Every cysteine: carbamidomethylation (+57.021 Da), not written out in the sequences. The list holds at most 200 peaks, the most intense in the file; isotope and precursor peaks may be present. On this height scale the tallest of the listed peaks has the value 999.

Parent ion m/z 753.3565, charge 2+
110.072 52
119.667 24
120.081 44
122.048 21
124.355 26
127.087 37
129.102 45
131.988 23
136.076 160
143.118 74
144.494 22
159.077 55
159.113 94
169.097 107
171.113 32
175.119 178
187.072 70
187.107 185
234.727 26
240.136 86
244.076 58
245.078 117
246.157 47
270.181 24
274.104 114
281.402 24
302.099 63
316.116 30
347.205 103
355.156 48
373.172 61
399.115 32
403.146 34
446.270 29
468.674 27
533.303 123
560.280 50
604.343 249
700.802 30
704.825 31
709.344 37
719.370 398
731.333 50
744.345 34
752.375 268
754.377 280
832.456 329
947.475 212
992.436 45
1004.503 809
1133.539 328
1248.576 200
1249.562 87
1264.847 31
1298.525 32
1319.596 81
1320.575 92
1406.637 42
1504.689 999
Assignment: VSADEGDLDASVATR (99%)
PTMs: none
Monoisotopic mass: 1504.7005 Da
Error: -1.4 ppm
Intensity explained: 61%
Order not shown by the fragments: A13-T14
Matched peaks: 1004.503 (y10), 719.370 (y7), 832.456 (y8), 1133.539 (y11), 604.343 (y6), 947.475 (y9), 1248.576 (y12), 187.107 (b2), 175.119 (y1), 533.303 (y5), 245.078 (DE internal), 274.104 (SAD internal), 169.097 (b2-18), 347.205 (y3), 159.113 (a2), 240.136 (b3-18), 1319.596 (y13), 143.118 (VA-28 internal), 187.072 (AD internal), 302.099 (DEG internal), 373.172 (b4), 159.077 (SA internal), 355.156 (b4-18), 1406.637 (y14), 744.345 (prec-18^2), 403.146 (SADE internal), 171.113 (VA internal), 316.116 (ADE internal), 446.270 (y4)

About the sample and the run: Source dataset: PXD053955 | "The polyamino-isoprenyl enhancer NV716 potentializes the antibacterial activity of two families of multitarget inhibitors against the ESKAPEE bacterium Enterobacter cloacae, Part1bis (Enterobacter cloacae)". In terms of species, the sample is from Enterobacter cloacae. The protein sample was treated with trypsin for digestion. Instrument: Q Exactive Plus. Multiply charged fragments may be listed at their singly charged m/z, since the data were charge-deconvoluted.